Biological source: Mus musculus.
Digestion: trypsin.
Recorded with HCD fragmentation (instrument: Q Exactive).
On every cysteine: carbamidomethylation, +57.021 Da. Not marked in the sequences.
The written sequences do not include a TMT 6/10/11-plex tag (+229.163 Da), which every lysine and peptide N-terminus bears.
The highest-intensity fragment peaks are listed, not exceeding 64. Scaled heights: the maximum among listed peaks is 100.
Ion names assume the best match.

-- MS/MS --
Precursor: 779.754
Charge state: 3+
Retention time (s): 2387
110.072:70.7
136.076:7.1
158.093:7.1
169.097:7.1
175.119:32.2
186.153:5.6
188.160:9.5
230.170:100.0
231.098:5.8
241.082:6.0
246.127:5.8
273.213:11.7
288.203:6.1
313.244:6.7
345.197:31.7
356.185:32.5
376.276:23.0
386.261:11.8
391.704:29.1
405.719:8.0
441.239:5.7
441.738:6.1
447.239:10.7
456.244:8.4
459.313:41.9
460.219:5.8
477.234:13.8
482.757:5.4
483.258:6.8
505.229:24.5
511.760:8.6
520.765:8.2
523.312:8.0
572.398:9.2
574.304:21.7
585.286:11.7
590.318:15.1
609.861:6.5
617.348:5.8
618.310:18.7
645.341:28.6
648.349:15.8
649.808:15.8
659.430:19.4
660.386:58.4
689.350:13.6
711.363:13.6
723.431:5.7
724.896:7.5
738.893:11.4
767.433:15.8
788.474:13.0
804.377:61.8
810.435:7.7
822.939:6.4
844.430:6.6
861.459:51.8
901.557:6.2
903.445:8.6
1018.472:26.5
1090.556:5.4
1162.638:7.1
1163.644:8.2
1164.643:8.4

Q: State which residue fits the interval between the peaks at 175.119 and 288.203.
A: Measured gap 113.084 versus residue mass 113.084: a match to leucine or isoleucine (L/I).

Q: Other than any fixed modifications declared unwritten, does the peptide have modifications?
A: None.

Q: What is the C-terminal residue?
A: The residue is arginine (R).

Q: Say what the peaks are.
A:
* 136.08 = imm. Y
* 158.09 = y1-NH3
* 175.12 = y1
* 230.17 = cleaved tag
* 288.20 = y2
* 345.20 = b1
* 460.22 = int PAYQ
* 477.23 = a2
* 505.23 = b2
* 590.32 = a3
* 609.86 = y8++
* 618.31 = b3
* 660.39 = y9++
* 689.35 = b4
* 738.89 = b9++
* 767.43 = y11++
* 804.38 = b5
* 822.94 = b11++
* 844.43 = y7-NH3
* 861.46 = y7
* 903.45 = b6
* 1018.47 = b7

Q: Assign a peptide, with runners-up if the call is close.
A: DCLADVDTKPAYQNLR
Conf.: fairly confident, 90%

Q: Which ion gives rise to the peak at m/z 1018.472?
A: You are looking at b7 at m/z 1018.472, which corresponds to the first 7 residues (DCLADVD), charge 1+.

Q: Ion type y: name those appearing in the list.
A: y1, y2, y7, y8, y9 and y11.